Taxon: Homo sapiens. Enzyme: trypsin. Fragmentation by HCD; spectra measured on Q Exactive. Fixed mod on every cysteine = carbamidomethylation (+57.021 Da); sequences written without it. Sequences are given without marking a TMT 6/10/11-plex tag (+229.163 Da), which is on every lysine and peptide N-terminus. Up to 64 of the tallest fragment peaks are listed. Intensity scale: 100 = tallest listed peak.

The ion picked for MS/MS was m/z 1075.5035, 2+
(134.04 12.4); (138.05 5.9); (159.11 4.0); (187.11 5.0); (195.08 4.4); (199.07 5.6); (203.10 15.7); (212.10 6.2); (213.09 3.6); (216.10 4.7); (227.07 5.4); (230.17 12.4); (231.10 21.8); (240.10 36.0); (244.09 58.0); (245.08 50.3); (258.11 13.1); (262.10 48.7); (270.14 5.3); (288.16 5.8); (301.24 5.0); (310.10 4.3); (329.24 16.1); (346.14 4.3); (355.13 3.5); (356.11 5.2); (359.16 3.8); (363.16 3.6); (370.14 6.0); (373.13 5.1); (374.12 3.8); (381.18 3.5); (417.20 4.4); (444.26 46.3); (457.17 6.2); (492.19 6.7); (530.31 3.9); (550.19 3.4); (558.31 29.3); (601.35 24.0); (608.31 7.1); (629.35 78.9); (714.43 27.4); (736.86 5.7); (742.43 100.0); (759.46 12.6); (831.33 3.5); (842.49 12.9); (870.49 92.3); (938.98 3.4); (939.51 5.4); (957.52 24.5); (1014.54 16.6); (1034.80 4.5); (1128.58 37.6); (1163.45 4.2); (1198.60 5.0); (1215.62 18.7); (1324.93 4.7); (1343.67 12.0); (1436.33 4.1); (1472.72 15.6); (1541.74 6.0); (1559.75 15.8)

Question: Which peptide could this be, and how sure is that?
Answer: VDNALQSGNSQESVTEQD
Match probability: 99%
Close rivals: none

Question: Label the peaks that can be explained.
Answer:
y_1	134.04
y_2	262.10
y_4	492.19
b_1	329.24
b_2	444.26
b_3	558.31
b_4	629.35
b_5	742.43
b_6	870.49
b_7	957.52
b_8	1014.54
b_9	1128.58
b_10	1215.62
b_11	1343.67
b_12	1472.72
b_13	1559.75
y_2-H2O	244.09
y_2-NH3	245.08
y_3-H2O	373.13
y_3-NH3	374.12
b_7-H2O	939.51
b_13-H2O	1541.74
a_1	301.24
a_3	530.31
a_4	601.35
a_5	714.43
a_6	842.49
internal SV-CO	159.11
internal SV	187.11
internal TE-CO	203.10
internal TE-H2O	213.09
internal QS	216.10
internal TE	231.10
internal QE-H2O	240.10
internal QE	258.11
internal SVT-H2O	270.14
internal SVT	288.16
internal SGNS	346.14
internal TEQ	359.16
internal ESVT	417.20
cleaved tag	230.17

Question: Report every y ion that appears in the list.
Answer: y1, y2 and y4.

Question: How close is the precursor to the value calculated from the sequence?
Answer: Error in ppm: -2.3 (calculated m/z 1075.5060).

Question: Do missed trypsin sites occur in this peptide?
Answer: Zero missed sites.

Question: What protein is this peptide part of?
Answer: Immunoglobulin kappa constant (IGKC, P01834), residues 43 to 60; number of other genes with the same peptide: 1.